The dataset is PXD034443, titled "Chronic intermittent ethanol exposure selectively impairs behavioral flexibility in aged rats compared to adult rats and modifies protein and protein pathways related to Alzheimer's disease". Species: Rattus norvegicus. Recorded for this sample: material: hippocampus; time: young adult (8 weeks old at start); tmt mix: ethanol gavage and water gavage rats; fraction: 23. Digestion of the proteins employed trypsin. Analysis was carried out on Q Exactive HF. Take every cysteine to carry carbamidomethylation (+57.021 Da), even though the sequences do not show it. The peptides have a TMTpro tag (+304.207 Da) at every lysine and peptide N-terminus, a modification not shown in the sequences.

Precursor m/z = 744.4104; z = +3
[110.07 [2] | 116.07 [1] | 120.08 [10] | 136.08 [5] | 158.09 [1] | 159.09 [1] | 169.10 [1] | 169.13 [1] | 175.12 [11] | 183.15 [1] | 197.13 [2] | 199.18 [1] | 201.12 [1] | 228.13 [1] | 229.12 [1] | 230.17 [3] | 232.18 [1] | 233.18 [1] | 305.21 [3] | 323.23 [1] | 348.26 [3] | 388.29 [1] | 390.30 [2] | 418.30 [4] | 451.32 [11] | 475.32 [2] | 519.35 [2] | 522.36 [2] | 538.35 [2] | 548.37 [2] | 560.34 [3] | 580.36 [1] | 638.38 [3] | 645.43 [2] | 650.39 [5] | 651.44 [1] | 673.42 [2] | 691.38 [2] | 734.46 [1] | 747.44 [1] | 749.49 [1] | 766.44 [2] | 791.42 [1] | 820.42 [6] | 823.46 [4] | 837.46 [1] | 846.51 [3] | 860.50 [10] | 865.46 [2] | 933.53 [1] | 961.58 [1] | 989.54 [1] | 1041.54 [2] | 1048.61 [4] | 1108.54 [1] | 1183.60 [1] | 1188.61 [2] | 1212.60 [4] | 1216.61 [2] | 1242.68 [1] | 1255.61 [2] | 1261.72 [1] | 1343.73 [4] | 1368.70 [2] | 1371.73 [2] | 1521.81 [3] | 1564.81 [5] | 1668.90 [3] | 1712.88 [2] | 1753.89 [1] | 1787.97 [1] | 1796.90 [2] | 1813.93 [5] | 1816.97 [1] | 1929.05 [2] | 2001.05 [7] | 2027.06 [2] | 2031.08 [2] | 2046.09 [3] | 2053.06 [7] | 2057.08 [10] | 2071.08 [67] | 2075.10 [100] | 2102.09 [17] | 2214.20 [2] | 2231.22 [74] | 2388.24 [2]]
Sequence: none found
Precursor neutral mass: 2230.209 Da